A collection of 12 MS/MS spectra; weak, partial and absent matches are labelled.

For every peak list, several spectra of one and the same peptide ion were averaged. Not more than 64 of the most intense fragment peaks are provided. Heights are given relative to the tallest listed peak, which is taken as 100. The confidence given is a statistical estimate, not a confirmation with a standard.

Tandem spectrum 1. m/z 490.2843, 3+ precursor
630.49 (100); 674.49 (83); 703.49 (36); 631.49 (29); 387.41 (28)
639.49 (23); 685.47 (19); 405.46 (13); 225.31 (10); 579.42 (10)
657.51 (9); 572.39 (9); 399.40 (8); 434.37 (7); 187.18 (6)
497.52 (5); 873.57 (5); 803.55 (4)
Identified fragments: y5 630.49 | y5 isotope 631.49 | b5-NH3 572.39 | y4-H2O 497.52
Best match: RLFDGLHDVLRK
Match confidence: 60%

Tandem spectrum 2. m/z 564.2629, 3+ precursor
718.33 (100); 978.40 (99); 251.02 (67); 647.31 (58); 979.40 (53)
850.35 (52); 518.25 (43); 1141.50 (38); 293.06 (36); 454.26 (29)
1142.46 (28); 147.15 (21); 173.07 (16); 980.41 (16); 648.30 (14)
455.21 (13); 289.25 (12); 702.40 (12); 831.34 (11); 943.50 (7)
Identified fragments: y6 718.33 | y8 978.40 | y5 647.31 | y8 isotope 979.40 | y4 518.25 | y9 1141.50 | y9 isotope 1142.46 | y5 isotope 648.30 | y7-H2O 831.34
Best match: SAIDYYEMAETNKR
Match confidence: 90%
PTMs: none; Formula: C72H111N19O26S; Calculated monoisotopic mass: 1689.7668 Da; Cleavages seen: 5 of 13

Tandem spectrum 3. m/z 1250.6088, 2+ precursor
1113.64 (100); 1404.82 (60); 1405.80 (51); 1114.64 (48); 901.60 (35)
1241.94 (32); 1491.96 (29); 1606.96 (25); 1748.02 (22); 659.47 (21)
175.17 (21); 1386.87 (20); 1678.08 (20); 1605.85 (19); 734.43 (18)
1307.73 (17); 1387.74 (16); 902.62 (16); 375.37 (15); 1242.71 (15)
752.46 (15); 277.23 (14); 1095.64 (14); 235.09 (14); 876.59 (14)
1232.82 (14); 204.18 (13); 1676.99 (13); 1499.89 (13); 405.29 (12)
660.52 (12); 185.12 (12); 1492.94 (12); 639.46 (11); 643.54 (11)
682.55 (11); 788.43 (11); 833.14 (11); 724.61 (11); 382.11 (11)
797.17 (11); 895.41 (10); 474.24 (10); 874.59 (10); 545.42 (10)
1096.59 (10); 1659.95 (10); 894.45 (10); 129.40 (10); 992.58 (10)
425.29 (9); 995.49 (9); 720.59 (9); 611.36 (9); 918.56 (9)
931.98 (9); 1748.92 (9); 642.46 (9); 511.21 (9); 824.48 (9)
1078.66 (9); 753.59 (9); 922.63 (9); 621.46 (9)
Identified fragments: y10 1113.64 | y13 1404.82 | y13 isotope 1405.80 | y10 isotope 1114.64 | y8 901.60 | precursor-H2O^2+ 1241.94 | y14 1491.96 | y15 1606.96 | y6 659.47 | y1 175.17 | b6-H2O 734.43 | y12 1307.73 | y8 isotope 902.62 | y3 375.37 | b6 752.46 | y10-H2O 1095.64 | b2 235.09 | b8-H2O 876.59 | y14 isotope 1492.94 | b5 639.46 | y7 788.43 | y5 545.42 | b10 1096.59 | b8 894.45 | b9-NH3 992.58 | a5 611.36 | y17 1748.92 | y6-NH3 642.46 | b4 511.21 | b10-H2O 1078.66 | b6 isotope 753.59 | b5-H2O 621.46
Best match: SFFEQLAAN(deam)SPGHPDLENGISLR
Match confidence: 85%
Alternative assignments: SFFEQ(deam)LAANSPGHPDLENGISLR (10%)
Too few site-determining ions to place the modification firmly.
PTMs: deamidation on N9; Formula: C110H166N30O37; Calculated monoisotopic mass: 2499.2030 Da; Cleavages seen: 15 of 22

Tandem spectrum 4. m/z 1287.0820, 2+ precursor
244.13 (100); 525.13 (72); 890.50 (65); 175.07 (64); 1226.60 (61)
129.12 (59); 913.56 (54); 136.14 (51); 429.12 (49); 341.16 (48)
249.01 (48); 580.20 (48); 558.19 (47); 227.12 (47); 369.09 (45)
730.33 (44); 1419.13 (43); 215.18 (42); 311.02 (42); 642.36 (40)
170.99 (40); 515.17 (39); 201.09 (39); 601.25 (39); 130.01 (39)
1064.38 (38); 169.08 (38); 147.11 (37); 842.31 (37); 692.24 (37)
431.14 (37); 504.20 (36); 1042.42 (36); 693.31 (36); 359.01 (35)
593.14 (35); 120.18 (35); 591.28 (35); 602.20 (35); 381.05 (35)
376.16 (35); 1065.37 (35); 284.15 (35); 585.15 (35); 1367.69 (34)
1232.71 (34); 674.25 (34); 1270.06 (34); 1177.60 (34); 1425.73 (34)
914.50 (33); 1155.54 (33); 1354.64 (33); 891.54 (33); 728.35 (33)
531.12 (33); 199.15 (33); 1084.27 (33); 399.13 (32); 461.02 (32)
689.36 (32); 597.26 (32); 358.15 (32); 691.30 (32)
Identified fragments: y2 244.13 | b4 525.13 | y12 1226.60 | y9 913.56 | immonium Y 136.14 | y4 429.12 | b2 249.01 | y5 558.19 | y1 147.11 | y8 842.31 | y10 1042.42 | y14 1425.73 | y9 isotope 914.50 | y11 1155.54 | y13 1354.64 | y7 728.35 | y3 358.15
Best match: TM(ox)EM(ox)MYTDIAQALEANGIEANPK
Match confidence: 80%
Alternative assignments: TM(ox)EMM(ox)YTDIAQALEANGIEANPK (10%)
Too few site-determining ions to place the modification firmly.
Protein: Phospholipase D alpha 1 (PLD1, Q43270); Organism: Zea mays

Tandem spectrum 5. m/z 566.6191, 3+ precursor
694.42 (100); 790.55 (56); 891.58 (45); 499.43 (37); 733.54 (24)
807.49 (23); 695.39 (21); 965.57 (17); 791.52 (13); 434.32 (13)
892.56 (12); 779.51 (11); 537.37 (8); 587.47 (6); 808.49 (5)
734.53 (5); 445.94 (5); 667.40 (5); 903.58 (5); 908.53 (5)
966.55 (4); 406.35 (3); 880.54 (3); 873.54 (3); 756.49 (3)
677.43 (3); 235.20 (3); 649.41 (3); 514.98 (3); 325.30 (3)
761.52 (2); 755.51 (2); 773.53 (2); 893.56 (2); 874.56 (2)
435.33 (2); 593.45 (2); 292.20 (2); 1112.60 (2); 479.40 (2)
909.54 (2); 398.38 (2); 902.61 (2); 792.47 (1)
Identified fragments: b6 694.42 | y7 790.55 | y8 891.58 | y4 499.43 | y6 733.54 | b7 807.49 | b6 isotope 695.39 | b9 965.57 | y7 isotope 791.52 | b4 434.32 | y8 isotope 892.56 | a7 779.51 | a5 537.37 | b7 isotope 808.49 | y6 isotope 734.53 | b8-H2O^2+ 445.94 | b8 908.53 | b9 isotope 966.55 | a4 406.35 | y8-H2O 873.54 | b6-NH3 677.43 | y7-NH3 773.53 | y8-H2O isotope 874.56 | b4 isotope 435.33 | b10 1112.60 | b8 isotope 909.54
Best match: RGGYMEITGFSPQVR
Match confidence: 99%
PTMs: none; Formula: C74H116N22O22S; Calculated monoisotopic mass: 1696.8355 Da; Cleavages seen: 7 of 14

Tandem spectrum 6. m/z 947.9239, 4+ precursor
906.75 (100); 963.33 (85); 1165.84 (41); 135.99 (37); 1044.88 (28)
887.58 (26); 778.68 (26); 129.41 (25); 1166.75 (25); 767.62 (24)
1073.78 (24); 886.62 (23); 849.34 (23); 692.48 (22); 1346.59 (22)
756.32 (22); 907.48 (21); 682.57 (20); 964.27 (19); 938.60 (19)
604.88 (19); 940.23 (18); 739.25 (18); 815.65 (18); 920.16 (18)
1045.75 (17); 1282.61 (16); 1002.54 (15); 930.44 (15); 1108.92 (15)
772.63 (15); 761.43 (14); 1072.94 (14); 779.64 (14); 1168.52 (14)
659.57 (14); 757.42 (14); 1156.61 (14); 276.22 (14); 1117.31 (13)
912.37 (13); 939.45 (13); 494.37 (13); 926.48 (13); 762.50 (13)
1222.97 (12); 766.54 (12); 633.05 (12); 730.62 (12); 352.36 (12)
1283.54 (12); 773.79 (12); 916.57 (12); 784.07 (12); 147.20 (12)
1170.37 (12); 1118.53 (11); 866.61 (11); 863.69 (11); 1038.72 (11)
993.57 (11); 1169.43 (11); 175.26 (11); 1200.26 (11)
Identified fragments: b17^2+ 906.75 | b18^2+ 963.33 | b22^2+ 1165.84 | immonium Y 135.99 | b19^2+ 1044.88 | y7 887.58 | b15^2+ 767.62 | b8 886.62 | b16^2+ 849.34 | y11 1346.59 | y6 756.32 | b13^2+ 682.57 | b14^2+ or y6-NH3 739.25 | y8 1002.54 | b21^2+ 1108.92 | b7 772.63 | b6 659.57 | y6 isotope 757.42 | y2 276.22 | y4 494.37 | b3 352.36 | y1 175.26
Best match: THLGHLLNPGDHALGYDLYGANLNDDDMDM(ox)AM(ox)TR
Match confidence: 90%
Alternative assignments: THLGHLLNPGDHALGYDLYGANLNDDDM(ox)DMAM(ox)TR (5%)
Too few site-determining ions to place the modification firmly.
PTMs: oxidation on M30 and oxidation on M32; Formula: C159H242N46O56S3; Calculated monoisotopic mass: 3787.6665 Da; Cleavages seen: 19 of 33

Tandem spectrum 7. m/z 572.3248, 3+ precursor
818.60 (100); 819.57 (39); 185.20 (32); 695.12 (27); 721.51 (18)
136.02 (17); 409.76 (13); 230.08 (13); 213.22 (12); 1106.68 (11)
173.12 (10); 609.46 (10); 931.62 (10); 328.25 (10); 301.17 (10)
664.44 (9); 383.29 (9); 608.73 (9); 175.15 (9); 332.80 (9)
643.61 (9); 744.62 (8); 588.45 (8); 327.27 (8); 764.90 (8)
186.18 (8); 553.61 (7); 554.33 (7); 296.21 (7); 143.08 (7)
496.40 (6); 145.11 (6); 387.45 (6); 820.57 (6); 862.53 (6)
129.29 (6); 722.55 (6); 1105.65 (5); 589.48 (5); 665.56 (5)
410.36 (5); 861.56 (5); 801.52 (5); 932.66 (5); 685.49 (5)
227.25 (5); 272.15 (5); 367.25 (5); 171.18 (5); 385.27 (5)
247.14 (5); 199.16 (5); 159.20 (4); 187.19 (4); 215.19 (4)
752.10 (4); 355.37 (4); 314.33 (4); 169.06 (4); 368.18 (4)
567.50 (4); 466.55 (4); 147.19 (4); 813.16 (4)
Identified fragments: y8 818.60 | y8 isotope 819.57 | a2 185.20 | y7 721.51 | y8^2+ 409.76 | b2 213.22 | y9 931.62 | y6 664.44 | y3 383.29 | y1 175.15 | y6^2+ 332.80 | b3-H2O 296.21 | y4 496.40 | y7 isotope 722.55 | y6 isotope 665.56 | y8-NH3 801.52 | y9 isotope 932.66 | b4-H2O 367.25 | b4 385.27 | y15^2+ 752.10 | b3 314.33 | y5 567.50
Best match: VITAVN(deam)GQLPGPAIHAR
Match confidence: 85%
Alternative assignments: VITAVNGQ(deam)LPGPAIHAR (15%)
Too few site-determining ions to place the modification firmly.
PTMs: deamidation on N6; Formula: C76H127N23O22; Calculated monoisotopic mass: 1713.9526 Da; Cleavages seen: 11 of 16

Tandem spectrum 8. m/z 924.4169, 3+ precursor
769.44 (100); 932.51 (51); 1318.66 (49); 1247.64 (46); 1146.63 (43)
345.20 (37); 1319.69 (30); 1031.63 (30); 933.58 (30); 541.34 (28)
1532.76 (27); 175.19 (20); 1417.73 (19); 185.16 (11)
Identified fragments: y7 769.44 | y8 932.51 | y12 1318.66 | y11 1247.64 | y10 1146.63 | b3 345.20 | y12 isotope 1319.69 | y9 1031.63 | y8 isotope 933.58 | y5 541.34 | y14 1532.76 | y13 1417.73
Best match: SEQLDMYMQLDVATDVYPMHAGEK
Match confidence: 90%
PTMs: none; Formula: C119H183N29O41S3; Calculated monoisotopic mass: 2770.2288 Da; Cleavages seen: 10 of 23

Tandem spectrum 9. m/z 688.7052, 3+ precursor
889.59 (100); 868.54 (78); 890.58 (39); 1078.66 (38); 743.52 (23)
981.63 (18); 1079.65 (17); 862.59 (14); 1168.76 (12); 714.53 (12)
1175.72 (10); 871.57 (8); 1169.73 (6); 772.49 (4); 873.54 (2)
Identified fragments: b7 889.59 | y8 868.54 | b7 isotope 890.58 | y10 1078.66 | y9 981.63 | y10 isotope 1079.65 | a10 1168.76 | a6 714.53 | y11 1175.72 | b7-H2O 871.57
Best match: TRLEIEFPPLPSSISSYK
Match confidence: 60%

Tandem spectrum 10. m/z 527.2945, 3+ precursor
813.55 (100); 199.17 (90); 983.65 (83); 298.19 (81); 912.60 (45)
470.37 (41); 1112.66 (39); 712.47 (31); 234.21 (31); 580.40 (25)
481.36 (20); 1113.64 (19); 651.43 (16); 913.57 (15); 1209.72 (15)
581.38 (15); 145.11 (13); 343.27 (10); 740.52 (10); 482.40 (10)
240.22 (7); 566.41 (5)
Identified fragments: y7 813.55 | y9 983.65 | y8 912.60 | y4 470.37 | y10 1112.66 | y6 712.47 | y2 234.21 | b6-NH3 580.40 | y10 isotope 1113.64 | y8 isotope 913.57 | y11 1209.72 | b2 145.11 | a4 343.27 | b3-H2O 240.22
Best match: SGIIPEAVTLEHVSK
Match confidence: 99%
PTMs: none; Formula: C70H118N18O23; Calculated monoisotopic mass: 1578.8617 Da; Cleavages seen: 9 of 14

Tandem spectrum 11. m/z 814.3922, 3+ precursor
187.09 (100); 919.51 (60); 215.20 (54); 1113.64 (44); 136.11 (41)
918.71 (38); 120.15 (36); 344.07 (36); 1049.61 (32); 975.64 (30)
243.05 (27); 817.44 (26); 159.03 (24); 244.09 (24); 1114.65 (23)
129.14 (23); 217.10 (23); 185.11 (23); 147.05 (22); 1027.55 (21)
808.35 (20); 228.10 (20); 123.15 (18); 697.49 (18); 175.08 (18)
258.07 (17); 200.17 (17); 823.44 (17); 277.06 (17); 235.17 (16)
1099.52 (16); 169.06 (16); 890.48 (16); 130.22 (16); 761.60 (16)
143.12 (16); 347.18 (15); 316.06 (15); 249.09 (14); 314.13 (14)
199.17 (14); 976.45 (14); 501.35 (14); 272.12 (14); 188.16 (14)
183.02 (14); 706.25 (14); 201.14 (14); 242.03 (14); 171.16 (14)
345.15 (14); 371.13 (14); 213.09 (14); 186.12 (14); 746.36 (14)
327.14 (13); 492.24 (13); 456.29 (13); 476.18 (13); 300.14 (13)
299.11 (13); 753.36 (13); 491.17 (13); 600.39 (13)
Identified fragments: a2 187.09 | b7 or y16^2+ 919.51 | b2 215.20 | immonium F 120.15 | b3 344.07 | y18^2+ 1049.61 | immonium W 159.03 | y1-H2O 129.14 | y1 147.05 | y9 1027.55 | y13^2+ 697.49 | y8 890.48 | y3 347.18 | y4 476.18 | y11^2+ 600.39
Best match: TLEFLWQ(deam)EGHTAHATLEEAEK
Match confidence: 99%
PTMs: deamidation on Q7; Formula: C109H161N27O37; Calculated monoisotopic mass: 2440.1547 Da; Cleavages seen: 9 of 20

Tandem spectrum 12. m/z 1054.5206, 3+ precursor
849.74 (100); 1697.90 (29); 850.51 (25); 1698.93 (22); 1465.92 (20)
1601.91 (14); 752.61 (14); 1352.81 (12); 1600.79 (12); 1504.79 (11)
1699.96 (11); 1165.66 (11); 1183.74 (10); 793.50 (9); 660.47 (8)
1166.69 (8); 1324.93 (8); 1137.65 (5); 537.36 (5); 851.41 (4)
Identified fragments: y16^2+ 849.74 | y16 1697.90 | y16 isotope 1698.93 | b28^2+ 1465.92 | y15 isotope 1601.91 | y14^2+ 752.61 | y15 1600.79 | b12 1165.66 | y12^2+ or y18-H2O^3+ 660.47 | b12 isotope 1166.69 | y25^2+ 1324.93 | a12 1137.65
Best match: VDDIASAGVTHVWLPPPSHSVSTQGYMPGR
Match confidence: 60%

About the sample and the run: The material is from Zea mays. The data were collected using HCD fragmentation. Expect fragment mass errors of up to 0.5 m/z.